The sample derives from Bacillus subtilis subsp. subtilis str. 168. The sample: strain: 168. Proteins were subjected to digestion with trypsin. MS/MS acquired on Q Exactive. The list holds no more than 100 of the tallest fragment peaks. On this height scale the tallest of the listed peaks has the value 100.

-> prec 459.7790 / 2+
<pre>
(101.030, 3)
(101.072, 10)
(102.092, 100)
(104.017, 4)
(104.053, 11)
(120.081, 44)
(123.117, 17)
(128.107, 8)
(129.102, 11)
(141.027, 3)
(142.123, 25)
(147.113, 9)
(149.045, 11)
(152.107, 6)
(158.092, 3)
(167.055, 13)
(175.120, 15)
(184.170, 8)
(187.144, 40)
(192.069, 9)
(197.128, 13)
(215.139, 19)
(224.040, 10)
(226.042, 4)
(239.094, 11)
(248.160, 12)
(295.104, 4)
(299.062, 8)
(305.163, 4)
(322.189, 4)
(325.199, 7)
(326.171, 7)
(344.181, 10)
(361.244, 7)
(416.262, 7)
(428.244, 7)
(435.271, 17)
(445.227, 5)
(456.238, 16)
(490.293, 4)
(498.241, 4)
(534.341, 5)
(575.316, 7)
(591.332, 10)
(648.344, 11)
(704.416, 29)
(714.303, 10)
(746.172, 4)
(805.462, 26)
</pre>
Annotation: 147.11: y1+ +K | 248.16: y2+ +T | 361.24: y3+ +L | 490.29: y4+ +E | 591.33: y5+ +T | 704.42: y6+ +L | 805.46: y7+ +T | 215.14: b2+ +IT | 129.10: y1-H2O+ | 197.13: b2-H2O+ | 187.14: a2+ | 326.17: LTE-H2O internal | 344.18: LTE internal | 445.23: TLTE internal
Peptide call: ITLTELTK (confident, 99%)
PTMs: none | Theoretical neutral mass: 917.5433 Da | Precursor mass error: +0.1 ppm | Matched intensity: 32% | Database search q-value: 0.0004 | Precursor neutral mass: 917.543 Da | Residues the ladder does not order: none